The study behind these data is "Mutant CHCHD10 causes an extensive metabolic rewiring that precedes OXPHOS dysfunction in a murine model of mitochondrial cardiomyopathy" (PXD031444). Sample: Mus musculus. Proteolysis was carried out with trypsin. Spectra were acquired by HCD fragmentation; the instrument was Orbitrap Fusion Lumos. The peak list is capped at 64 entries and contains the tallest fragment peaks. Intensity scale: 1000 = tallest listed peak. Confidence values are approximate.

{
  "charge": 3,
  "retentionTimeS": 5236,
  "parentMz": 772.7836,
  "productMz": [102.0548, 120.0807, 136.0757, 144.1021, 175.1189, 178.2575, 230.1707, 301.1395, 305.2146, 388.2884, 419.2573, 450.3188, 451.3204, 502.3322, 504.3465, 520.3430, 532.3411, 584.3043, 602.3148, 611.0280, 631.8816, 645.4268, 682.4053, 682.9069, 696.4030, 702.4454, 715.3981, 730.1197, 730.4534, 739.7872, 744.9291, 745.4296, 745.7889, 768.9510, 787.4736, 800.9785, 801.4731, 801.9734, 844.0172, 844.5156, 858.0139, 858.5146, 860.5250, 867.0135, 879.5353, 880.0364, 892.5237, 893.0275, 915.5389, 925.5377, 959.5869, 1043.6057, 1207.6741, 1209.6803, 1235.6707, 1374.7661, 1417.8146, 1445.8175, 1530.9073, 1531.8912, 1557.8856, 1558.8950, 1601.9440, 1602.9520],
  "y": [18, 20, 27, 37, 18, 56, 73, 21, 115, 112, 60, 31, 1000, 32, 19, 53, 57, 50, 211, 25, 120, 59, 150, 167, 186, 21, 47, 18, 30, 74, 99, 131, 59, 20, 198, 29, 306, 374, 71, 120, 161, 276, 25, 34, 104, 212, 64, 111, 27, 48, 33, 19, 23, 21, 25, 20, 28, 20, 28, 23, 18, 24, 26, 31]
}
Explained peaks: 451.32 -> y(1) +K(+304.21), 602.31 -> y(2) +C(+47.98), 715.40 -> y(3) +I, 925.54 -> y(5) +PI, 419.26 -> b(1) +(+304.21)-N, 532.34 -> b(2) +I, 645.43 -> b(3) +L, 702.45 -> b(4) +G, 860.53 -> b(6) +GT, 959.59 -> b(7) +V, 631.88 -> b(9)(2+) +FR, 696.40 -> b(10)(2+) +E, 744.93 -> b(11)(2+) +P, 1601.94 -> b(12) +I, 801.47 -> b(12)(2+), 858.01 -> b(13)(2+) +I, 584.30 -> y(2)-H2O, 1374.77 -> b(10)-NH3, 504.35 -> a(2), 102.05 -> E immonium, 120.08 -> F immonium, 305.21 -> intact tag, 745.43 -> b(11)(2+) isotope, 801.97 -> b(12)(2+) isotope, 858.51 -> b(13)(2+) isotope, 1602.95 -> b(12) isotope
Candidates:
1. (+304.21)-NILGGTVFREPIIC(+47.98)K(+304.21) | very likely
Mass error: +5.2 ppm; Residues the ladder does not order: G5-T6, F8-R9